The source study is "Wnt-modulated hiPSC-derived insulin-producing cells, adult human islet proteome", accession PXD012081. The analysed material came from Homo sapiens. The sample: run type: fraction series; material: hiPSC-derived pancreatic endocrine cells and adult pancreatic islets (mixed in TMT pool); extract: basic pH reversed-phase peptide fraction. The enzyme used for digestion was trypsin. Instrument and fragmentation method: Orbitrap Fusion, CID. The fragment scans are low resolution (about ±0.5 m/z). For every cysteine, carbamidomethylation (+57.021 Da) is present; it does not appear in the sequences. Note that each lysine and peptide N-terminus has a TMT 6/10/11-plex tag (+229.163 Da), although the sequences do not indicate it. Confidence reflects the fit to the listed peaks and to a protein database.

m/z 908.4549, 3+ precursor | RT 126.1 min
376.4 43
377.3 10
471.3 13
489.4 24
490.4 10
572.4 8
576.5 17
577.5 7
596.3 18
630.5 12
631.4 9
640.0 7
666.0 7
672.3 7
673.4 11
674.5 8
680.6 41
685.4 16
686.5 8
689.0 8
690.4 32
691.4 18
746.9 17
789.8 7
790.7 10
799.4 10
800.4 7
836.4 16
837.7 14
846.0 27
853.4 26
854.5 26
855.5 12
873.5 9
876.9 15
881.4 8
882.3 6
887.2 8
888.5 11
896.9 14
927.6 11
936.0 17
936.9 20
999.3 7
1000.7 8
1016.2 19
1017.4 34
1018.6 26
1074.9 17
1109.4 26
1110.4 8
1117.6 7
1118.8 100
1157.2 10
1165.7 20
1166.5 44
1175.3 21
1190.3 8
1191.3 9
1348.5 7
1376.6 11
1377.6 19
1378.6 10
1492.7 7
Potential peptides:
1) QITLNDM[+15.9949]ESVDSEYYNSLK 99%
PTMs: oxidation on M7; Formula: C112[13C]8H189N25[15N]2O42S; Theoretical neutral mass: 2722.3413 Da; Precursor mass error: +0.6 ppm; Backbone bonds with an ion: 11 of 18; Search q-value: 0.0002; Protein: E3 ubiquitin-protein ligase NEDD4-like (NEDD4L, Q96PU5); Residues: 743-761; Taxon: Homo sapiens; Precursor neutral mass: 2722.343 Da
Fragment ions: y1 376.4; b15++ 1017.4; y4 690.4; y5 853.4; y2 489.4; b18-H2O++ 1165.7; y4 isotope 691.4; b14++ 936.0; y3 576.5; b16++ 1074.9; y5-NH3 836.4; b4 685.4; b2 471.3; b9-H2O++ 630.5; y4-NH3 673.4; b10 1376.6; y1 isotope 377.3; y2 isotope 490.4; b5 799.4; b3 572.4; b4 isotope 686.5; b10++ 689.0; b12++ 789.8; y3 isotope 577.5; y4-H2O 672.3